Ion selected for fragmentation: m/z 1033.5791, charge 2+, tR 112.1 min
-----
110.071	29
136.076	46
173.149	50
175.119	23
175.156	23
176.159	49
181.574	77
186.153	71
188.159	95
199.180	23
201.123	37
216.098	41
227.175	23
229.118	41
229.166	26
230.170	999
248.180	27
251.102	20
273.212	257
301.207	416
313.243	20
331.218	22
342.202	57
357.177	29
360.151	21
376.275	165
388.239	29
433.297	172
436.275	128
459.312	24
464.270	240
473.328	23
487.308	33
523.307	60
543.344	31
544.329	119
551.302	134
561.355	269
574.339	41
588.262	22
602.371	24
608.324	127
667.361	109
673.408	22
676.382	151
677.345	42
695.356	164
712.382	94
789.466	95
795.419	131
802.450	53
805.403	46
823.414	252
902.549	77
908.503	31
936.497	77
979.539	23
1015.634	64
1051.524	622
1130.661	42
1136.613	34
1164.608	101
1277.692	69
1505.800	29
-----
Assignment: (tmt)-AYSGSQIDILIDQGK(tmt) [99%]
Elemental formula: C86[13C]8H154N20[15N]2O29; Mass error: -1.2 ppm; Bonds covered: 14 of 14; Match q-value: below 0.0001; Protein match: S-formylglutathione hydrolase (Esd, Q9R0P3); Protein positions: 210-224; Species: Mus musculus; Order taken from the database: none
Fragment matches: 136.076 Imm-Y | 199.180 int. IL-28 | 201.123 int. ID-28 | 216.098 int. SQ | 227.175 int. IL | 229.118 int. ID | 230.170 whole tag | 251.102 int. YS | 273.212 a1 | 301.207 b1 | 342.202 int. IDI | 357.177 int. QID | 360.151 int. SGSQ | 376.275 y1 | 433.297 y2 | 436.275 a2 | 464.270 b2 | 523.307 a3 | 543.344 y3-18 | 544.329 y3-17 | 551.302 b3 | 561.355 y3 | 608.324 b4 | 667.361 a5 | 676.382 y4 | 677.345 b5-18 | 695.356 b5 | 789.466 y5 | 795.419 a6 | 805.403 b6-18 | 823.414 b6 | 902.549 y6 | 908.503 a7 | 936.497 b7 | 1015.634 y7 | 1051.524 b8 | 1130.661 y8 | 1136.613 a9 | 1164.608 b9 | 1277.692 b10 | 1505.800 b12

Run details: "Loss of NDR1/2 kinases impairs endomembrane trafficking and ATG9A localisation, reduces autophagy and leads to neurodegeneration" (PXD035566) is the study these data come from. In terms of species, the sample is from Mus musculus. Conditions of this sample: strain: C57BL/6J background; material: hippocampus; time: postnatal day 20; extract: total proteome (phospho-enrichment flow-through), high-pH reversed-phase fraction; tmt mix: 5 control and 5 Ndr1/2 double knockout hippocampi; fraction: high-pH fraction 4. Cleaved with trypsin. Fragment spectra were generated by HCD and measured on Orbitrap Eclipse.